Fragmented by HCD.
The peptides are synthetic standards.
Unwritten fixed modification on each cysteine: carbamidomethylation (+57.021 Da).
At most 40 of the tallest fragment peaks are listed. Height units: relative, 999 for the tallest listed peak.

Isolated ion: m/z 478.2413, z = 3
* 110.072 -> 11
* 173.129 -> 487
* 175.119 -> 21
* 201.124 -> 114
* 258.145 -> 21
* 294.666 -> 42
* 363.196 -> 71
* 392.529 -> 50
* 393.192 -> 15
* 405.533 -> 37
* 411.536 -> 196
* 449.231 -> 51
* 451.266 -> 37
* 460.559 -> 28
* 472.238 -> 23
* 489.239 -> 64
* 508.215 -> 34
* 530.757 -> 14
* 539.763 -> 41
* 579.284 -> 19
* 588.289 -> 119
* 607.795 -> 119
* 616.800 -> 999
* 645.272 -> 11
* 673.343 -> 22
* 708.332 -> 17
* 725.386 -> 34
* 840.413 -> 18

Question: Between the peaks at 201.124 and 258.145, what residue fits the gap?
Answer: The gap amounts to 57.021; the matching residue is glycine (G) at residue mass 57.021.

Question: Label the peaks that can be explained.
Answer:
| m/z | ion |
|---|---|
| 175.119 | y1 +R |
| 451.266 | y3 +YI |
| 294.666 | y4^2 +H |
| 725.386 | y5 +H |
| 363.196 | y5^2 |
| 840.413 | y6 +D |
| 489.239 | y7^2 +H |
| 539.763 | y8^2 +T |
| 588.289 | y9^2 +P |
| 392.529 | y9^3 |
| 616.800 | y10^2 +G |
| 411.536 | y10^3 |
| 673.343 | y11^2 +L |
| 449.231 | y11^3 |
| 201.124 | b2 +SL |
| 258.145 | b3 +G |
| 708.332 | b7 |
| 530.757 | y8-H2O^2 |
| 579.284 | y9-H2O^2 |
| 607.795 | y10-H2O^2 |
| 173.129 | a2 |
| 472.238 | parent-H2O^3 |
| 110.072 | imm(H) |

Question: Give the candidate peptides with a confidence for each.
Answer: SLGPTHDHHYIR (confidence 0.99)